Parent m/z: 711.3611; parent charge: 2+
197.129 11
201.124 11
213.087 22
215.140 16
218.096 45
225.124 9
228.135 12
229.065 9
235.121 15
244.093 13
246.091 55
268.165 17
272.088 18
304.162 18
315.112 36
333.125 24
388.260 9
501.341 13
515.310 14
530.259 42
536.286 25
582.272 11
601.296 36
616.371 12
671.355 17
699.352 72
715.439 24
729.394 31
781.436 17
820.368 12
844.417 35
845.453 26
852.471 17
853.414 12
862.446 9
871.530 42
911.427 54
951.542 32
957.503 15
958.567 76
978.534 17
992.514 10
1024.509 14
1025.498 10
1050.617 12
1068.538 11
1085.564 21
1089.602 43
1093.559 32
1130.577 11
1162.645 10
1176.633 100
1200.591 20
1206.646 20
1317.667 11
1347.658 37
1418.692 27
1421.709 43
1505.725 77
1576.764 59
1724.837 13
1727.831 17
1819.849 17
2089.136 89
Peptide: NMSMSGVVDLAAVK
Match confidence: 99%
Competing matches: -
Modified residues: none
Chemical formula: C59H104N16O20S2
Error: +1.6 ppm
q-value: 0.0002
Taxon: Streptomyces rimosus
Residues the ladder does not order: N1-M2, G6-V7, A11-K14
Interpreted peaks: 218.10 a2; 229.07 b2-NH3; 246.09 b2; 315.11 b3-H2O; 333.13 b3; 388.26 y4; 501.34 y5; 616.37 y6; 715.44 y7; 871.53 y9; 958.57 y10; 1089.60 y11; 1176.63 y12

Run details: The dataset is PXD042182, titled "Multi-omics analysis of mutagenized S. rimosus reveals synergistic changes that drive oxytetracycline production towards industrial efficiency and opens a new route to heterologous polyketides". Biological source: Streptomyces rimosus subsp. rimosus. The sample: material: cells. Proteolysis was carried out with trypsin. Source instrument: Q Exactive HF. Fragment peaks have been charge-reduced to 1+ wherever their charge could be determined.